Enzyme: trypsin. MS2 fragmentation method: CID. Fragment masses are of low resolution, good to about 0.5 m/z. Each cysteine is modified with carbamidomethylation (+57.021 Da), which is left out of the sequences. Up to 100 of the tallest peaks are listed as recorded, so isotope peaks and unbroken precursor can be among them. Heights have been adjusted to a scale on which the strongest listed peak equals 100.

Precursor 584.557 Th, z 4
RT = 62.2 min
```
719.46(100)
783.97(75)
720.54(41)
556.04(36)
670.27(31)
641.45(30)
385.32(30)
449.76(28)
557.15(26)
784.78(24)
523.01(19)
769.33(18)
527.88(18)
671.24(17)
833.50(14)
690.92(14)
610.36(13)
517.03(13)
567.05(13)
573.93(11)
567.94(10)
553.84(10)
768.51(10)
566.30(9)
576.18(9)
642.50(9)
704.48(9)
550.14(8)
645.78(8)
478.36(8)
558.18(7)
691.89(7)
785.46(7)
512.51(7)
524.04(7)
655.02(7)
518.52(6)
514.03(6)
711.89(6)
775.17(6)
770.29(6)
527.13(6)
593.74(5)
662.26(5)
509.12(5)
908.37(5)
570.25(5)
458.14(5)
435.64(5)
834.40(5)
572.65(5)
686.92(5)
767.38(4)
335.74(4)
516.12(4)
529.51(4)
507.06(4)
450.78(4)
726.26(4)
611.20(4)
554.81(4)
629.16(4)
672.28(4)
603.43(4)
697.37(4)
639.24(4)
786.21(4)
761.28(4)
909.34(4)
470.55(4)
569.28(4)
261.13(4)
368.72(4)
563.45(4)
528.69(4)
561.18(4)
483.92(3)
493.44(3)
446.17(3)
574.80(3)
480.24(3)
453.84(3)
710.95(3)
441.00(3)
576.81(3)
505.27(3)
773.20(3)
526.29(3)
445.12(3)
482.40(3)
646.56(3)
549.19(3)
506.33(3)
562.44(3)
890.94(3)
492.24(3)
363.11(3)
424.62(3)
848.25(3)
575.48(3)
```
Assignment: KDDVVLVEGVLDSAKEEYAQK (0.99)
Explained intensity: 46%
Backbone bonds with an ion: 7 of 20
Neutral mass: 2334.199 Da
Order taken from the database: K1-V4, V5-L6, L11-E17, Y18-K21
Ion assignments: y13++ (719.46), y14++ (783.97), y15+++ (556.04), b6+ (670.27), y11++ (641.45), b7++ (385.32), b8++ (449.76), y14+++ (523.01), b7+ (769.33), b10++ (527.88), b6+ isotope (671.24), y15++ (833.50), y12++ (690.92), b7+ isotope (770.29), y4+ (509.12), b4+ (458.14)